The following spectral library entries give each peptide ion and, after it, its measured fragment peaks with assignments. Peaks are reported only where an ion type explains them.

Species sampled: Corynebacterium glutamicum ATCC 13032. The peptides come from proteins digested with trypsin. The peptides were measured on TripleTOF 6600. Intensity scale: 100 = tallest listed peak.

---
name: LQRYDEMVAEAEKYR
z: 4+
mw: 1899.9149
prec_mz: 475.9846
mz: [102.054,104.054,112.085,136.075,225.129,285.167,338.183,435.197,449.249,466.277,563.254,595.327,648.342,659.307,666.365,777.375,795.385,805.378,866.437,894.414,965.509]
rel: [20,34,12,28,11,13,20,17,19,39,87,41,18,9,73,41,64,52,100,20,19]
annotation: ["imm(E)","imm(M)","imm(R-17)","imm(Y)","y3-17(2+)","internal-QR","y2","internal-RYD","y3-17","y3","internal-QRYD","y4","y5-18","b5-17","y5","y6-18","y6","b6","y7","y14(2+)","y8"]
Match probability: 0.99

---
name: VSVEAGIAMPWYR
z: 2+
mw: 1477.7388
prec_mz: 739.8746
mz: [136.076,159.111,169.100,175.120,321.155,338.186,507.236,604.286,621.315,752.352,823.398,936.493,993.504,1064.533,1193.578]
rel: [33,78,19,41,14,16,19,70,80,38,100,21,91,89,36]
annotation: ["imm(Y)","a2","b2-18","y1","y2-17","y2","y3-17","y4-17","y4","y5","y6","y7","y8","y9","y10"]
Match probability: 0.99